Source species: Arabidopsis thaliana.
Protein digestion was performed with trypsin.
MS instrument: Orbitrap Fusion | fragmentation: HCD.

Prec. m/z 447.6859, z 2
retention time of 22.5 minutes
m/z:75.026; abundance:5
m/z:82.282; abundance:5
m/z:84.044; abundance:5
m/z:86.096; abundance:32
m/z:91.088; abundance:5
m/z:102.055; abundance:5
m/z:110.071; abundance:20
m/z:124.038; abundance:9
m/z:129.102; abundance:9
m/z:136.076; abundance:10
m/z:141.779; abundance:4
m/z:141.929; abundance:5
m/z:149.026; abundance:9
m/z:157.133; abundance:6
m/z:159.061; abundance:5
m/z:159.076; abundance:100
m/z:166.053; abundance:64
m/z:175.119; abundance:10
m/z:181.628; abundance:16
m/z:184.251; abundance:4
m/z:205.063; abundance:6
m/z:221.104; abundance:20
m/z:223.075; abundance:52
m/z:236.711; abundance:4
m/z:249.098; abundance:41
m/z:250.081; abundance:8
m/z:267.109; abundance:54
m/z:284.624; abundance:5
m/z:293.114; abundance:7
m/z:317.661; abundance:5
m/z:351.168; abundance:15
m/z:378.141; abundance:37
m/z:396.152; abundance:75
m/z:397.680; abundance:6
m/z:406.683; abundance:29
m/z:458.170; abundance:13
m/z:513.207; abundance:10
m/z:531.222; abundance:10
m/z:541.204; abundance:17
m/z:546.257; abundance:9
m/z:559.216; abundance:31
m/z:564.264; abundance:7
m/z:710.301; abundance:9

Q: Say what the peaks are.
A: y1 (166.053); y2 (223.075); b2 (267.109); b3 (396.152); b4 (559.216); y2-64 (159.076); y2-18 (205.063); y5-64 (564.264); b2-18 (249.098); b3-18 (378.141); b4-18 (541.204); a1 (102.055); a4 (531.222); internal EY (293.114); imm. E-18 (84.044); imm. L/I (86.096); imm. H (110.071); imm. Y (136.076)

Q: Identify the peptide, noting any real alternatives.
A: EHEYIGM(ox), probability 99%

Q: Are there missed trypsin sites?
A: It has none.

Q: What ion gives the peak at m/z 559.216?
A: The peak at m/z 559.216 is the ion b4, which here means the first 4 residues (EHEY), charge 1+.